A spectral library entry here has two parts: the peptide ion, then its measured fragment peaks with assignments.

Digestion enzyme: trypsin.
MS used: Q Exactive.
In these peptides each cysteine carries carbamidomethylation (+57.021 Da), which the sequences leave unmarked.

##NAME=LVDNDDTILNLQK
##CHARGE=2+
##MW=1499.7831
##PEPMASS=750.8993
      Mass        int assignment
   110.072       2.36
   113.071       6.21
   113.743       3.05
   120.081       9.74
   129.102       8.86   y(1)-H2O
   130.087       6.76   y(1)-NH3
   136.076       2.78
   147.113      11.54       y(1)
   159.092       2.91
   185.165     100.00       a(2)
   213.160      26.42       b(2)
   215.103       3.30    int. VD
   215.139       6.54    int. TI
   217.082       2.80    int. DT
   228.135      10.16    int. LN
   230.077       9.52    int. DN
   242.149       3.40    int. LQ
   245.077       6.82
   257.160       7.09   y(2)-H2O
   258.144      13.88   y(2)-NH3
   275.171       7.84       y(2)
   328.077       2.65
   328.187       2.85       b(3)
   341.218       3.37   int. ILN
   345.104       2.86   int. DND
   356.192       3.07   int. NLQ
   388.255       9.36       y(3)
   502.299      24.21       y(4)
   615.383      24.95       y(5)
   639.225       3.07
   656.253       3.57
   657.236       2.51
   728.467       8.62       y(6)
   829.513       9.23       y(7)
   926.525       2.35   y(8)-H2O
   944.539       9.66       y(8)
  1059.571       2.87       y(9)
  1173.605       6.25      y(10)
  1271.609       2.32  y(11)-NH3
  1288.640      20.00      y(11)
Certainty: 99%

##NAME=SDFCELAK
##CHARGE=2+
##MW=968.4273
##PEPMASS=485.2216
      Mass        int assignment
    70.066      56.25
    72.082       5.87
    84.045       6.60 imm. E-H2O
    84.082      17.52 imm. K-NH3
    86.097      30.35   imm. L/I
    87.056       6.41
   101.072       6.16
   110.072       5.03
   115.051      16.14
   120.081     100.00     imm. F
   127.087       5.19
   129.103      26.25   y(1)-H2O
   130.087      19.08   y(1)-NH3
   131.082      14.09
   133.043       7.10 imm. C(cam)
   136.076       9.69
   147.113      28.96       y(1)
   155.082       7.16
   157.061      62.89
   157.134       8.71
   165.102       8.50
   175.072      36.77       a(2)
   200.140       4.94   y(2)-H2O
   203.067      30.22       b(2)
   203.960      10.90
   218.150      20.12       y(2)
   235.108      11.30
   248.161       4.32
   290.081      12.89    int. CE
   308.107       9.33    int. FC
   331.234      11.31       y(3)
   346.140       5.68
   403.165      12.09   int. CEL
   437.150      14.61   int. FCE
   460.277      14.18       y(4)
   474.203       4.46  int. CELA
   550.234       4.66  int. FCEL
   620.308      33.62       y(5)
   767.377      24.62       y(6)
   882.401       4.19       y(7)
Certainty: 99%

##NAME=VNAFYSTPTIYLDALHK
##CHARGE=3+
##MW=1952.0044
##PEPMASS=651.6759
      Mass        int assignment
   136.076     100.00     imm. Y
   138.055       9.08
   147.113      37.57       y(1)
   157.134       9.61
   159.092      12.93
   169.097      19.47
   171.113      13.27 int. TP-CO
   181.097      13.87 int. TP-H2O
   186.088      14.83    int. NA
   186.124      11.61       a(2)
   191.118       9.21
   197.092      19.53   b(2)-NH3
   199.108       9.52    int. TP
   209.104       9.32
   214.119      65.48       b(2)
   218.150      14.97
   237.134      10.37
   240.134       9.66
   244.093      23.96
   246.181       8.47
   266.161      11.67   y(2)-H2O
   283.144      24.08 int. FY-CO
   284.172      17.83       y(2)
   285.156      25.63       b(3)
   304.343      12.65
   311.139       8.22    int. FY
   316.129       8.16
   333.155      15.84   int. NAF
   387.202      17.59
   468.293      12.51       y(4)
   572.376      11.11
   583.321      15.78       y(5)
   648.348      23.65
   696.404      10.72       y(6)
   747.415       8.63
   859.466      27.17       y(7)
   887.496       9.38
   972.550       9.05       y(8)
  1170.651      34.45      y(10)
  1358.726       8.11      y(12)
Certainty: 99%

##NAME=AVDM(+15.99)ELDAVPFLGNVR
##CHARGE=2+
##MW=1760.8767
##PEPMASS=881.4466
      Mass        int assignment
   129.102       2.99
   136.076       3.49
   143.118       5.11       a(2)
   171.113       3.03       b(2)
   175.119      10.78       y(1)
   182.045       6.51
   199.072       3.05
   203.726       2.51
   203.733       9.92
   263.070      14.42 int. DM(+15.99)
   274.188       2.88       y(2)
   277.085       4.82 int. M(+15.99)E
   286.140       9.74       b(3)
   374.102       2.69 int. DM(+15.99)E-H2O
   390.169       2.96 int. M(+15.99)EL
   392.112      12.78 int. DM(+15.99)E
   433.175       4.42       b(4)
   445.252      11.18       y(4)
   463.150       3.59
   491.181       3.33 int. VDM(+15.99)E
   505.196       8.75 int. DM(+15.99)EL
   558.336       2.72       y(5)
   562.218       7.35       b(5)
   576.233       2.83
   611.303       2.61 b(6)-CH4SO
   620.223       3.99
   675.302       3.52       b(6)
   691.260       3.19
   705.404       3.63       y(6)
   772.319       3.05   b(7)-H2O
   785.431       3.61   y(7)-NH3
   790.329       5.28       b(7)
   797.368       2.76 b(8)-CH4SO
   802.458     100.00       y(7)
   861.368       5.76       b(8)
   901.526      16.43       y(8)
   972.564      20.51       y(9)
  1087.590      30.35      y(10)
  1200.674      12.23      y(11)
  1329.719       5.98      y(12)
Certainty: 99%

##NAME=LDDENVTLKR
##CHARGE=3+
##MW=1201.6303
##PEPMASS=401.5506
      Mass        int assignment
    84.045      10.40 imm. E-H2O
    84.082      24.67 imm. K-NH3
    86.097     100.00   imm. L/I
    87.056       4.23     imm. N
    88.040       5.85     imm. D
   101.072       3.71
   102.056      12.78     imm. E
   110.072      21.45
   116.071       4.12
   120.081      17.70
   129.103      21.02
   130.087      13.23
   136.076       7.48
   143.118      20.75
   147.113      18.91
   157.134       5.96
   171.113       6.16
   171.149       8.03
   175.119      19.96       y(1)
   178.054       3.99
   183.113       8.20
   185.056       5.26
   185.165       6.07
   201.123      14.81       a(2)
   203.066       4.74
   204.673       5.63
   215.140       3.78
   217.082       4.41
   218.150       3.99
   229.119       5.80       b(2)
   231.062       6.34
   446.260       3.97
   458.200       6.47
   517.346      17.21       y(4)
   518.258       4.59
   616.415       5.05       y(5)
   630.329       4.30
   631.338       5.39
   730.458       7.07       y(6)
   734.311       4.17
Certainty: 99%

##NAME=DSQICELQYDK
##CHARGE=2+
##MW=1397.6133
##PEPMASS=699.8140
      Mass        int assignment
   101.072     100.00     imm. Q
   110.072       6.16
   129.066      10.52
   129.102      35.69   y(1)-H2O
   130.050       5.37
   130.086      10.06   y(1)-NH3
   133.043       6.70 imm. C(cam)
   136.076       9.99     imm. Y
   147.113      15.37       y(1)
   175.072      13.94       a(2)
   183.150       7.60
   185.056      10.54   b(2)-H2O
   186.124      11.43
   197.129       8.73
   198.088       5.26
   202.082       7.06
   203.066       8.75       b(2)
   204.159       8.49
   204.166      10.84
   214.155       6.01 int. QI-CO
   242.150       8.94    int. QI
   262.140      14.81       y(2)
   290.081      15.88    int. CE
   313.114      30.47   b(3)-H2O
   331.125      19.67       b(3)
   354.177       7.06
   372.188       5.60
   403.165      15.17   int. ICE
   425.203      24.17       y(3)
   453.247      11.84
   471.257      13.01
   531.223       6.24  int. QICE
   536.235       9.50   y(4)-NH3
   553.263      11.82       y(4)
   666.346      14.42       y(5)
   795.389      12.10       y(6)
   927.563      43.90
   955.419      45.68       y(7)
  1026.630       5.57
  1068.502      19.84       y(8)
Certainty: 99%